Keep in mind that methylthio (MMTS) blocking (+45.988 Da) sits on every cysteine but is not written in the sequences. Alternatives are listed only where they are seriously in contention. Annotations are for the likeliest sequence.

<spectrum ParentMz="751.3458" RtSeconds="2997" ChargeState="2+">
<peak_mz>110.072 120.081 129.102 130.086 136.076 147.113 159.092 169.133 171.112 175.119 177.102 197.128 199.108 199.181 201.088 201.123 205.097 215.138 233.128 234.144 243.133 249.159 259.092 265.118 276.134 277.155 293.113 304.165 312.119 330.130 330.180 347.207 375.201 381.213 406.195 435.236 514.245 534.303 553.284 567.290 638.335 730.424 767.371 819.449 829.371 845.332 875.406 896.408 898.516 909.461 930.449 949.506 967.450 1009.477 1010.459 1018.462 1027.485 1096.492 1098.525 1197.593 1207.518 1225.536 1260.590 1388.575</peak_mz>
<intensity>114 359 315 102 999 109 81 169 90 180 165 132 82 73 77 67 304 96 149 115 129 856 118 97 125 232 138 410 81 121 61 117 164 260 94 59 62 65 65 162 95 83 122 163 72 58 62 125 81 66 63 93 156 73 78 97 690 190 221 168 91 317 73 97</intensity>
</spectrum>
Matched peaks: 147.113 [y1 +K], 234.144 [y2 +S], 381.213 [y3 +F], 567.290 [y4 +W], 638.335 [y5 +A], 767.371 [y6 +E], 896.408 [y7 +E], 967.450 [y8 +A], 1096.492 [y9 +E], 1225.536 [y10 +E], 277.155 [b2 +IY], 406.195 [b3 +E], 129.102 [y1-H2O], 130.086 [y1-NH3], 1207.518 [y10-H2O], 249.159 [a2], 201.088 [internal EA], 259.092 [internal EE], 265.118 [internal YE-CO], 293.113 [internal YE], 312.119 [internal EEA-H2O], 330.130 [internal EEA], 120.081 [imm. F], 136.076 [imm. Y], 159.092 [imm. W]
Hits:
- IYEEAEEAWFSK: very strong
Molecular formula: C70H96N14O23; Precursor error: -0.2 ppm; Share of listed intensity explained: 51%; Cleavages seen: 10 of 11; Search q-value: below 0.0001; Observed mass: 1500.677 Da; Order not fixed by the main ion series: I1-Y2

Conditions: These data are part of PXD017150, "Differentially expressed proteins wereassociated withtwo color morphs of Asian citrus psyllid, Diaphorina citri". Taxon: Diaphorina citri. For digestion, trypsin was used. Note that the instrument was Q Exactive.